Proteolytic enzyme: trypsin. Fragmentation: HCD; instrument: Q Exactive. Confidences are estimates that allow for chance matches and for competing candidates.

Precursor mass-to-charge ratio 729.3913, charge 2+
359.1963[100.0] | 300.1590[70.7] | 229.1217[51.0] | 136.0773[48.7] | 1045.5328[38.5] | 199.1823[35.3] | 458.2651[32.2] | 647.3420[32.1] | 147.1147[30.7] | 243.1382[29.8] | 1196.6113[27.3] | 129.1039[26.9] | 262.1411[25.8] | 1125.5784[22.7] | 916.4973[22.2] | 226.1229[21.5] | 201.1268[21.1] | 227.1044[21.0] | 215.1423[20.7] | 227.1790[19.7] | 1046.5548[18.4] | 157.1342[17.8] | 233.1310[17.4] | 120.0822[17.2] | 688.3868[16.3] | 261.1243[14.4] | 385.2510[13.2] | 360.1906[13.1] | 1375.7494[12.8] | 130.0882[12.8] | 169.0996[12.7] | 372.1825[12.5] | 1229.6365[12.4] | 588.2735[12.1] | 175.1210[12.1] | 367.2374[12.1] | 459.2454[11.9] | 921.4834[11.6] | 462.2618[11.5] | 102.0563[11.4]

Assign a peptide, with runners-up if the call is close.
LDAIEDLMVVPDK
Reliability: very strong, 99%

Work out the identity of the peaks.
y3+ 359.1963, b3+ 300.1590, b2+ 229.1217, y9+ 1045.5328, y4+ 458.2651, y1+ 147.1147, internal IE 243.1382, b11+ 1196.6113, y1-H2O+ 129.1039, y2+ 262.1411, y8+ 916.4973, a2+ 201.1268, internal IE-CO 215.1423, y6+ 688.3868, y1-NH3+ 130.0882, y11+ 1229.6365, immonium E 102.0563